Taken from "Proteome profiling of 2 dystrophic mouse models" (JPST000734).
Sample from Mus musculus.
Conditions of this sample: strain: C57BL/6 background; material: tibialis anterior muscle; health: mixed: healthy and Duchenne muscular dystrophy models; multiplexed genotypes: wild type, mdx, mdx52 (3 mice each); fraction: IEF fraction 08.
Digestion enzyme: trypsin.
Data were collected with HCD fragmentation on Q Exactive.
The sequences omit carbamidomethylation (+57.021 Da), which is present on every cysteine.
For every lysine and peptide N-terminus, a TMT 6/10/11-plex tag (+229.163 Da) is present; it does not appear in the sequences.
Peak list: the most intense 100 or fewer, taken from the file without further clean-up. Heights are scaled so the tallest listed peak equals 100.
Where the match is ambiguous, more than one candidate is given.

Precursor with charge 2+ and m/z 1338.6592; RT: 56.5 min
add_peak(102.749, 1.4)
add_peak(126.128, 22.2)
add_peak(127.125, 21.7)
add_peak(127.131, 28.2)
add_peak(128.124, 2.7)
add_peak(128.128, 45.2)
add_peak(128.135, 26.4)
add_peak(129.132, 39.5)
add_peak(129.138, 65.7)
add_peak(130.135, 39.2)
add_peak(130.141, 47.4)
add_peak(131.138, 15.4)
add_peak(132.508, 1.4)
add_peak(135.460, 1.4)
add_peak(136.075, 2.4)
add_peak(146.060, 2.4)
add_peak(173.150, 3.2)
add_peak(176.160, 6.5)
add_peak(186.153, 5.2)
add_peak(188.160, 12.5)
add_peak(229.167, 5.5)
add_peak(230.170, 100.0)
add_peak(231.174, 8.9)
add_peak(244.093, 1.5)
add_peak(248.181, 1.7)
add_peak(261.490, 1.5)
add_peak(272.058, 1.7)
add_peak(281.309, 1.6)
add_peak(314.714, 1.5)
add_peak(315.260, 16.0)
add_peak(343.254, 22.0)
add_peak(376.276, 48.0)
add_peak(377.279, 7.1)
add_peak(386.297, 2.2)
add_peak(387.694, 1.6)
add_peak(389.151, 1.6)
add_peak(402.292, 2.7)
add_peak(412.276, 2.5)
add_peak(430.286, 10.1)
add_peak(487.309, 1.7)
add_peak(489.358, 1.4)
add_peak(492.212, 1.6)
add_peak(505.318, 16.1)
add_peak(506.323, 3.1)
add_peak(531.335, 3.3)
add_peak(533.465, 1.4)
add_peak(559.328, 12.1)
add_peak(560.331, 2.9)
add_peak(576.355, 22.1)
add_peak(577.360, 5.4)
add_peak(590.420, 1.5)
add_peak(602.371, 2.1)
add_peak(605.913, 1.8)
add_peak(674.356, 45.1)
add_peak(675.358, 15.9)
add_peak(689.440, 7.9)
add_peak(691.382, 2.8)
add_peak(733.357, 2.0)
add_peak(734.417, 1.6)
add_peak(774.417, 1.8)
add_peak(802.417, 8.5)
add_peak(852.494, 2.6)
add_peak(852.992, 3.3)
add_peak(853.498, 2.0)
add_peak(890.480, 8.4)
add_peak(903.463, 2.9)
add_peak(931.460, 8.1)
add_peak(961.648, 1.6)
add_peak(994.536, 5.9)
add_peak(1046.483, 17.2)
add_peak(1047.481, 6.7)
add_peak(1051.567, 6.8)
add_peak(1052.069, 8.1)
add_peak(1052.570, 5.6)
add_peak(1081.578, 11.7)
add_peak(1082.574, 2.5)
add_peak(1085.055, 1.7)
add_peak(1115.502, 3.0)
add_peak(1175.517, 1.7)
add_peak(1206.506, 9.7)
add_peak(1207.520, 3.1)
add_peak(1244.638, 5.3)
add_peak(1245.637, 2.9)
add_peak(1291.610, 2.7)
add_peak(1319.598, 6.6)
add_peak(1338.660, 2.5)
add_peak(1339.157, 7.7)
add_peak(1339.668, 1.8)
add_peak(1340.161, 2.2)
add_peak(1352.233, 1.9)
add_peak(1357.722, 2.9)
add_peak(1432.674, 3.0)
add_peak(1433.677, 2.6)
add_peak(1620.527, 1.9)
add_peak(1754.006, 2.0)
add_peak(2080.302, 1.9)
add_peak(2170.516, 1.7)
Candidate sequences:
1. LSEDQEDCILYSSW[+31.9898]LAEK | very likely
Modifications: dioxidation on W14; Formula: C111[13C]8H184N24[15N]2O41S; Monoisotopic mass: 2675.3042 Da; Mass error: -0.1 ppm; Matched intensity: 88%; Cleavages seen: 16 of 17; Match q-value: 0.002; Taxon: Mus musculus; Residues the ladder does not order: S13-W14
Fragment ions: whole tag at 230.17; reporter ion at 129.14; y(1) at 376.28; reporter ion at 130.14; reporter ion at 128.13; b(4) at 674.36; reporter ion at 129.13; reporter ion at 130.14; reporter ion at 127.13; reporter ion at 128.14; reporter ion at 126.13; y(3) at 576.36; b(1) at 343.25; reporter ion at 127.13; b(7) at 1046.48; y(2) at 505.32; a(1) at 315.26; b(4) M+1 at 675.36; reporter ion at 131.14; b(3) at 559.33; y(7) at 1081.58; b(2) at 430.29; b(8) at 1206.51; whole tag M+1 at 231.17; b(5) at 802.42; y(5)-NH3 at 890.48; b(6) at 931.46; y(4) at 689.44; p²⁺ M+1 at 1339.16; y(1) M+1 at 377.28; b(7) M+1 at 1047.48; b(9) at 1319.60; y(6) at 994.54; y(3) M+1 at 577.36; y(8) at 1244.64; a(3) at 531.34; y(2) M+1 at 506.32; b(10) at 1432.67; y(16)-NH3²⁺ at 1115.50; a(6) at 903.46; y(9) at 1357.72; y(8) M+1 at 1245.64; b(3) M+1 at 560.33; a(9) at 1291.61; a(2) at 402.29; reporter ion at 128.12; b(10) M+1 at 1433.68; b(2)-H2O at 412.28; p²⁺ at 1338.66; y(7) M+1 at 1082.57; imm(Y) at 136.08; p²⁺ M+3 at 1340.16; p²⁺ M+2 at 1339.67; a(5) at 774.42; y(2)-H2O at 487.31; internal DCI at 389.15; internal DQ at 244.09